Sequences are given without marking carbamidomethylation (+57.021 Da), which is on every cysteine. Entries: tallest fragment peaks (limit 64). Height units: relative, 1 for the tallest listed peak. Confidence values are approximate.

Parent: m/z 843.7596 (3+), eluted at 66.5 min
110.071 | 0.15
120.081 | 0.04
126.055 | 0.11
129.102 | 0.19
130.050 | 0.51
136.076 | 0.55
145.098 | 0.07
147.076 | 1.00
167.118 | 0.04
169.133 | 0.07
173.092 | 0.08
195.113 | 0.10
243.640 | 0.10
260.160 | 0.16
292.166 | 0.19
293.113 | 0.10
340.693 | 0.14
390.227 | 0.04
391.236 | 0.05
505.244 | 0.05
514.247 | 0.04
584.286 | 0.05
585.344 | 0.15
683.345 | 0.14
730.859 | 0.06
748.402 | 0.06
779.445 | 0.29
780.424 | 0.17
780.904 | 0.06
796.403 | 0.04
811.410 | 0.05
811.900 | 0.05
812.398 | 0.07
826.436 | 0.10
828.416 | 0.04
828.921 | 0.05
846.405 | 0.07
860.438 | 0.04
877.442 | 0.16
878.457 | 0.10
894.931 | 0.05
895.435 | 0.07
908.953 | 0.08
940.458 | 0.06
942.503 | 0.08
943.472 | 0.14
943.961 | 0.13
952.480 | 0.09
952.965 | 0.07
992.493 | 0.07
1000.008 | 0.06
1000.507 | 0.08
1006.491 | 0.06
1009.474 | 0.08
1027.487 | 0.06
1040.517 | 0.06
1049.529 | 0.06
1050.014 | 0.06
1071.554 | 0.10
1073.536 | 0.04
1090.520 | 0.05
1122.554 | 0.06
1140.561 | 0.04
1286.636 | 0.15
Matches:
1. TAPPPPPPPVYEPVSYHVQESLQ (prob. 60%)
Precursor neutral mass: 2528.257 Da
Annotation: y1 = 147.076, y2 = 260.160, y9 = 1090.520, y11 = 1286.636, b2 = 173.092, y1-NH3 = 130.050, y19-NH3++ = 1073.536, a2 = 145.098, internal-PPP = 292.166, internal-PPPV = 391.236, internal-PVSYH = 584.286, imm. H = 110.071, imm. Y = 136.076

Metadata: In terms of species, the sample is from Homo sapiens. The study asks how the H3K27M histone mutation shapes HLA class I peptide presentation in paediatric diffuse midline glioma. Patient-derived H3K27M-mutant cell lines and isogenic lines with the mutant allele knocked out were profiled by immunopeptidomics, basal and after IFN-gamma stimulation. This subset holds the untreated BT245 parental and knockout samples, each as two acetonitrile fraction pools. Sample details: strain: BT245; material: cells; genotype: H3K27M knockout (mutant H3F3A allele disrupted); health: diffuse midline glioma, H3K27-altered; treatment: untreated; medium: tumour stem medium; extract: HLA class I immunoprecipitation (W6/32). Note that the peptides were measured with no protease digestion. MS/MS on Orbitrap Exploris 480, fragmentation by HCD.